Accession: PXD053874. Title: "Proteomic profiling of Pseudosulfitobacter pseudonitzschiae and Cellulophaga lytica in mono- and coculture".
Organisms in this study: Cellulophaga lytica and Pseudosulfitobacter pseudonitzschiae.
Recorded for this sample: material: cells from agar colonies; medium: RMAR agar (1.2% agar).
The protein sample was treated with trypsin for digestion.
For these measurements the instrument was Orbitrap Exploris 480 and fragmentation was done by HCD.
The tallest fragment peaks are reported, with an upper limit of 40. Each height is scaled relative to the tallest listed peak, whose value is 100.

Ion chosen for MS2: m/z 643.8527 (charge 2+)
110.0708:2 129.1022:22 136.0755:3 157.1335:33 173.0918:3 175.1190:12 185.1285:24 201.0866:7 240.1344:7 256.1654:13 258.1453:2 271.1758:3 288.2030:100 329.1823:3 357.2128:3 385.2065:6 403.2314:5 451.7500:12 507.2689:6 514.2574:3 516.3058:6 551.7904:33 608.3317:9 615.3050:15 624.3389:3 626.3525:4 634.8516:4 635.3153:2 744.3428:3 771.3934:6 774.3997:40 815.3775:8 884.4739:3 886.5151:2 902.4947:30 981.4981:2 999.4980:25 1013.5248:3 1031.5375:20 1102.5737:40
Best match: AIAEKEEIDIR (secure)
Calculated monoisotopic mass: 1285.6878 Da
Precursor error: +2.4 ppm
Explained intensity: 87%
Precursor neutral mass: 1285.691 Da
Labelled peaks: 157.1335 [a2], 173.0918 [int. AE-28], 175.1190 [y1], 185.1285 [b2], 201.0866 [int. AE], 240.1344 [int. EK-18], 256.1654 [b3], 258.1453 [int. EK], 271.1758 [y2-17], 288.2030 [y2], 329.1823 [int. AEK], 357.2128 [a4], 385.2065 [b4], 403.2314 [y3], 451.7500 [y7^2], 507.2689 [y8-18^2], 551.7904 [y9^2], 608.3317 [y10^2], 624.3389 [b6-18], 634.8516 [prec-18^2], 771.3934 [b7], 774.3997 [y6], 884.4739 [b8], 902.4947 [y7], 981.4981 [b9-18], 999.4980 [b9], 1013.5248 [y8-18], 1031.5375 [y8], 1102.5737 [y9]